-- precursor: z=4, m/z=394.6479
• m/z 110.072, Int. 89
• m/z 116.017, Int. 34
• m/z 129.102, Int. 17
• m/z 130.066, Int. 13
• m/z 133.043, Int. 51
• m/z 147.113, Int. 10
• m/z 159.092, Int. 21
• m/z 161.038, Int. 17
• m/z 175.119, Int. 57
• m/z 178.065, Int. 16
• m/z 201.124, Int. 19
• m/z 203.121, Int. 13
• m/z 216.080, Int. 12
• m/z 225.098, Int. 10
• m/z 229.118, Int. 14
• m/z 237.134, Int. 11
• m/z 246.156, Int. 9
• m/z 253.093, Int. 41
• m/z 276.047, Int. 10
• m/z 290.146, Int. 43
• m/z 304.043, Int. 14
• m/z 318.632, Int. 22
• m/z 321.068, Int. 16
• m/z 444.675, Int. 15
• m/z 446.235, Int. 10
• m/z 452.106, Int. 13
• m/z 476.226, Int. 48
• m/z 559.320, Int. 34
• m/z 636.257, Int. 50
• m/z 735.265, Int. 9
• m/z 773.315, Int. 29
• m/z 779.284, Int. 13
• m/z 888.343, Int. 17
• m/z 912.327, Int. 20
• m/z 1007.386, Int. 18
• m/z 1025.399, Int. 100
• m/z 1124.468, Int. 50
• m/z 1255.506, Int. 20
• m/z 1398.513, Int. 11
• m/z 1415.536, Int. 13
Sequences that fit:
  C[+57.0215]C[+57.0215]MVHDHC[+57.0215]WDR	very high
Modified residues: carbamidomethylation on C1, carbamidomethylation on C2 and carbamidomethylation on C8
Elemental formula: C62H90N22O19S4
Theoretical neutral mass: 1574.5635 Da
Bonds covered: 10 of 10
Species: Nematostella vectensis
Precursor neutral mass: 1574.562 Da
Residues the ladder does not order: none
Labelled peaks:
  110.072 Imm-H
  133.043 a1
  159.092 Imm-W
  175.119 y1
  225.098 HD-CO internal
  237.134 VH internal
  253.093 HD internal
  290.146 y2
  318.632 y4^2
  321.068 b2
  444.675 y6^2
  452.106 b3
  476.226 y3
  636.257 y4
  773.315 y5
  888.343 y6
  1007.386 y7-H2O
  1025.399 y7
  1124.468 y8
  1255.506 y9
  1398.513 y10-NH3
  1415.536 y10

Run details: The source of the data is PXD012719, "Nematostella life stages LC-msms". Sampled organism(s): Nematostella vectensis. Enzymatic digestion was performed using trypsin. Instrument | Q Exactive. Note that fragments of known charge are reported as if singly charged.